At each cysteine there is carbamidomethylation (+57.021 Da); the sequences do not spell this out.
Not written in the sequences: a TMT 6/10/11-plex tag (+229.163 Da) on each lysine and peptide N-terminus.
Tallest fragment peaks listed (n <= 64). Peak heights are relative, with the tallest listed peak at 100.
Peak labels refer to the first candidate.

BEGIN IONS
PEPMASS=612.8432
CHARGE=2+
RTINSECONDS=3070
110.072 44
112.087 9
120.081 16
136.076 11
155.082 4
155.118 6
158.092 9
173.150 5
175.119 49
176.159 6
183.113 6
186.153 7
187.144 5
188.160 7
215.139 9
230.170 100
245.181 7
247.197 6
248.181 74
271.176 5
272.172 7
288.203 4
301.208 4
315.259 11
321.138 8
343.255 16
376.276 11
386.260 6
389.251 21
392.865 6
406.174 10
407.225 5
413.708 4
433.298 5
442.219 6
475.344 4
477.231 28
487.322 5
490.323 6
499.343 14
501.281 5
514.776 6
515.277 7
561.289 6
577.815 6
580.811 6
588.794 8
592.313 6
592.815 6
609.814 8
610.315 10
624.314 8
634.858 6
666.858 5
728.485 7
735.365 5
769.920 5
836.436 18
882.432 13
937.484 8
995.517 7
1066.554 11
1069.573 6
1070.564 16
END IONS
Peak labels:
y1 +R 175.119
y2 +L 288.203
y3 +T 389.251
y7 735.365
y8 +F 882.432
b1 +L 343.255
b2 +F 490.323
b6 836.436
b7 +T 937.484
y1-17 158.092
y2-17 271.176
a1 315.259
immonium R-17 112.087
immonium F 120.081
whole tag 230.170
Suggested sequence: LFGSSDTLR
How sure: high
Modifications: only the fixed ones; Formula: C51[13C]4H90N13[15N]O17; Calculated monoisotopic mass: 1223.6713 Da; Precursor mass error: +0.5 ppm; Backbone bonds with an ion: 5 of 8

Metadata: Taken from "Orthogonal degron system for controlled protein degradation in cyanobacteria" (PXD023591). Taxonomy: Synechococcus elongatus PCC 7942 = FACHB-805. Experimental condition: strain: PCC 7942; method: TMT labelling, nanoLC-MS/MS Q Exactive HF-X, HCD DDA; mixed conditions: uninduced, 2 h induced, 4 h induced degron system (3 replicates each). The digest was prepared with trypsin.